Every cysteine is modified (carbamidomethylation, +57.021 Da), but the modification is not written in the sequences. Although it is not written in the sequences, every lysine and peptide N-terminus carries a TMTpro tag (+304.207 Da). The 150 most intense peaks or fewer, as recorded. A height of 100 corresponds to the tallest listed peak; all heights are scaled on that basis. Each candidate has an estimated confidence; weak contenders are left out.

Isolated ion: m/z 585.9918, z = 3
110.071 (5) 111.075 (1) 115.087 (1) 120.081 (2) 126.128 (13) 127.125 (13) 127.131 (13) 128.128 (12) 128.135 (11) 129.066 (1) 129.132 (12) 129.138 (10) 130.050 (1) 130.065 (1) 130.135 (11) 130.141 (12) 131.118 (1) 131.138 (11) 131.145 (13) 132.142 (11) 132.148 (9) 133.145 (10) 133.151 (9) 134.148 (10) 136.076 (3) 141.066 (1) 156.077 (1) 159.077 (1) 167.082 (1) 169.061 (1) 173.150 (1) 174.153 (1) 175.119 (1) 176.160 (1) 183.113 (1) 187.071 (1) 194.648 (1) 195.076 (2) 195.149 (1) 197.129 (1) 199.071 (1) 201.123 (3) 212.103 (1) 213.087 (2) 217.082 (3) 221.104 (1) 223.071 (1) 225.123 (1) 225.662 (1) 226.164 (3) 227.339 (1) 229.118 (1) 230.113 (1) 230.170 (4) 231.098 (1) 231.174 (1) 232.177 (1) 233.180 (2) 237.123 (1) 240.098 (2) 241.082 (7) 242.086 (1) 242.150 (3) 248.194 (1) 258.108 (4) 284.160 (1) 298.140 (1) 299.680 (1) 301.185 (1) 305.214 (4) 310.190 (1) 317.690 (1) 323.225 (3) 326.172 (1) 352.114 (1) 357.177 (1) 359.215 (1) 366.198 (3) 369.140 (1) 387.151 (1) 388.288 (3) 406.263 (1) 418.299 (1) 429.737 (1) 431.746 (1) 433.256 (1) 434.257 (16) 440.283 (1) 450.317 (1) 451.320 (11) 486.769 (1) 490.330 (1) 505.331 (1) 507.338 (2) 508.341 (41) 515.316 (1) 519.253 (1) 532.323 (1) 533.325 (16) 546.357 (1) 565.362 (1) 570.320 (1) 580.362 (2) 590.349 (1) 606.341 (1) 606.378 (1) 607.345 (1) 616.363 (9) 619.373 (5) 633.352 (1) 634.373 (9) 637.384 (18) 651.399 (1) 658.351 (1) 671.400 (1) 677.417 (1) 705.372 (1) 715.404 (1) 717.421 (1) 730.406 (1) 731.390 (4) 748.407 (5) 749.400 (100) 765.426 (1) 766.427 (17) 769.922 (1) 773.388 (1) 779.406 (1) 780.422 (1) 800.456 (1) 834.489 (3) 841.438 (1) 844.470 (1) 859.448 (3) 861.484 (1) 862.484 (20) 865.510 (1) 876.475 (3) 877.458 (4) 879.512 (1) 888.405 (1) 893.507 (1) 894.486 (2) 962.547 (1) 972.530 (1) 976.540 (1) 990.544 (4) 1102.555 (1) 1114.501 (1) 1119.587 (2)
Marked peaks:
y_1 +K	451.320
y_1++	226.164
y_2 +G	508.341
y_3 +E	637.384
y_4 +E	766.427
y_5 +Q	894.486
b_1 +E	434.257
b_2 +V	533.325
b_3 +T	634.373
b_4 +D	749.400
b_5 +L	862.484
b_6 +Q	990.544
b_7 +E	1119.587
y_2-H2O	490.330
y_3-H2O	619.373
y_3-H2O++	310.190
y_5-H2O	876.475
y_5-NH3	877.458
b_2-H2O	515.316
b_3-H2O	616.363
b_4-H2O	731.390
b_5-H2O	844.470
b_6-H2O	972.530
b_7-NH3	1102.555
a_1	406.263
a_2	505.331
a_3	606.378
a_5	834.489
a_6	962.547
internal-EG-CO	159.077
internal-EG-H2O	169.061
internal-VT-H2O	183.113
internal-EG	187.071
internal-TD-H2O	199.071
internal-VT	201.123
internal-TD	217.082
internal-DL	229.118
internal-QE-CO	230.113
internal-QE-H2O	240.098
internal-LQ	242.150
internal-QE	258.108
internal-DLQ	357.177
internal-QEE-H2O	369.140
internal-QEE	387.151
whole tag	305.214
reporter	126.128
reporter	127.125
reporter	127.131
reporter	128.128
reporter	128.135
reporter	129.132
reporter	129.138
reporter	130.135
reporter	130.141
reporter	131.138
reporter	131.145
reporter	132.142
reporter	132.148
reporter	133.145
reporter	133.151
reporter	134.148
Best match: EVTDLQEEGK, 99%
Calculated monoisotopic mass: 1754.9547 Da | Error: -0.7 ppm | Share of listed intensity explained: 85% | Bond coverage: 9 of 9 | From protein: Parvin, beta (Predicted) (Parvb_predicted, A6HTB6) | Location: 38-47 | Species: Rattus norvegicus | Precursor neutral mass: 1754.954 Da

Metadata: The specimen is from Rattus norvegicus. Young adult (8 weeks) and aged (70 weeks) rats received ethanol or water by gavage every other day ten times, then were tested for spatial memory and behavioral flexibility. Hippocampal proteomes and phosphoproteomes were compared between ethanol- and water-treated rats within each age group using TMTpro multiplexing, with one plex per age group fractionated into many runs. Proteolytic enzyme: trypsin. The spectra were recorded on Q Exactive HF.